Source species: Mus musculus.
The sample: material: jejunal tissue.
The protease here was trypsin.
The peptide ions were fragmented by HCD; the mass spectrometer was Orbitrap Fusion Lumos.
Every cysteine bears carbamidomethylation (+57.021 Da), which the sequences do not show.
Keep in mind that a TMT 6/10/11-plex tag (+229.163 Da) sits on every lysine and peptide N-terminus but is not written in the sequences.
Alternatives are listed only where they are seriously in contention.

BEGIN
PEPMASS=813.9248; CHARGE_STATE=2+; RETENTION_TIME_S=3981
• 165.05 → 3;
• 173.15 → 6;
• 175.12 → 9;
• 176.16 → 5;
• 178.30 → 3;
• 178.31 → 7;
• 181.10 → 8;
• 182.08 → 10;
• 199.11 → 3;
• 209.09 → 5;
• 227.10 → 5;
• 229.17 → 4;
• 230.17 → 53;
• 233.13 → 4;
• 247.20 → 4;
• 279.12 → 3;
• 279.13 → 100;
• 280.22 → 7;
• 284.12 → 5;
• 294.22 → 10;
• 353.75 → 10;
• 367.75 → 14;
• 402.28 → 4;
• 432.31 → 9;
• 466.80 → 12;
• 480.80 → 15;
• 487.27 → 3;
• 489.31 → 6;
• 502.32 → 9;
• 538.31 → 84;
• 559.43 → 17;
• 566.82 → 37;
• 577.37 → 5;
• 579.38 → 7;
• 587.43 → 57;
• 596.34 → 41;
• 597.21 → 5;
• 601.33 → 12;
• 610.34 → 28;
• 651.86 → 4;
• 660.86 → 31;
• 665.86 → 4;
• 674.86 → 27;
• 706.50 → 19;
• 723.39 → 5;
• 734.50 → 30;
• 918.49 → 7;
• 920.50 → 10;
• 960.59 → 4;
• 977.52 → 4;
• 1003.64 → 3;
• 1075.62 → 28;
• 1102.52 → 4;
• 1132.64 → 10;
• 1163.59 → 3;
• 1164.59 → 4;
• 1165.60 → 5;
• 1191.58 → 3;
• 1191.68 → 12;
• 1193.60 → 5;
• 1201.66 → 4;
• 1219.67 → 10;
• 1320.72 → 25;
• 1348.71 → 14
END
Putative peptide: KFPEDGSEPY (confident, 99%)
Formula: C69[13C]8H113N13[15N]2O23
Calculated mass: 1625.8343 Da
Precursor error: +0.5 ppm
Matched intensity: 67%
Backbone bonds with an ion: 8 of 9
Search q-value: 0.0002
Source protein: Fructose-1,6-bisphosphatase isozyme 2 (Fbp2, P70695)
Organism: Mus musculus
Neutral mass: 1625.835 Da
Order taken from the database: P3-E4
Peak identities: {"182.08": "y1", "199.11": "internal PE-CO", "209.09": "internal PE-H2O", "227.10": "internal PE", "230.17": "tag ion", "279.13": "y2", "538.31": "b5++", "559.43": "a1", "566.82": "b6++", "587.43": "b1", "601.33": "b7-H2O++", "610.34": "b7++", "665.86": "b8-H2O++", "674.86": "b8++", "706.50": "a2", "723.39": "b9++", "734.50": "b2", "960.59": "b4", "1075.62": "b5", "1132.64": "b6", "1191.68": "a7", "1201.66": "b7-H2O", "1219.67": "b7", "1320.72": "a8", "1348.71": "b8"}